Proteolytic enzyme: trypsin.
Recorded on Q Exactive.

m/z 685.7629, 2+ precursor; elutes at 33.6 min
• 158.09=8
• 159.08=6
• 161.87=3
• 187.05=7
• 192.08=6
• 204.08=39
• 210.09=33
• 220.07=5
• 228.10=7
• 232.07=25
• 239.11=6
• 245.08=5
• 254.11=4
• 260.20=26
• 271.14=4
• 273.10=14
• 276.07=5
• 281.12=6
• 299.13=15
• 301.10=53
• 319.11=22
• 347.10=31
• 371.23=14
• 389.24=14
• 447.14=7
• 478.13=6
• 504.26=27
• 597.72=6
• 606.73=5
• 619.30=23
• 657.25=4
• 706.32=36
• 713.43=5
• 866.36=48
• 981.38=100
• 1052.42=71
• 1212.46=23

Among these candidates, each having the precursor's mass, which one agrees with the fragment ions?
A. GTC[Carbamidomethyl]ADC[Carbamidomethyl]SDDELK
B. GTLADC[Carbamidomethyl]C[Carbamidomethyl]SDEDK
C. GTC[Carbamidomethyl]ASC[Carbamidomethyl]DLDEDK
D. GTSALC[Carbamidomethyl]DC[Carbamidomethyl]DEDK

Candidate A. How many b and y ions match? 13 for A, 4 for B, 8 for C and 4 for D.

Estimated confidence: 99%
Marked peaks: 981.38 = y8 | 1052.42 = y9 | 301.10 = b3-18 | 866.36 = y7 | 204.08 = C[Carbamidomethyl]A-28 internal | 706.32 = y6 | 347.10 = C[Carbamidomethyl]AD internal | 504.26 = y4 | 260.20 = y2 | 232.07 = C[Carbamidomethyl]A internal | 1212.46 = y10 | 619.30 = y5 | 319.11 = b3 | 389.24 = y3 | 371.23 = y3-18 | 447.14 = SDDE internal | 478.13 = DC[Carbamidomethyl]SD internal | 597.72 = y10-18^2+ | 159.08 = b2 | 245.08 = DE internal | 276.07 = DC[Carbamidomethyl] internal | 606.73 = y10^2+ | 657.25 = y11^2+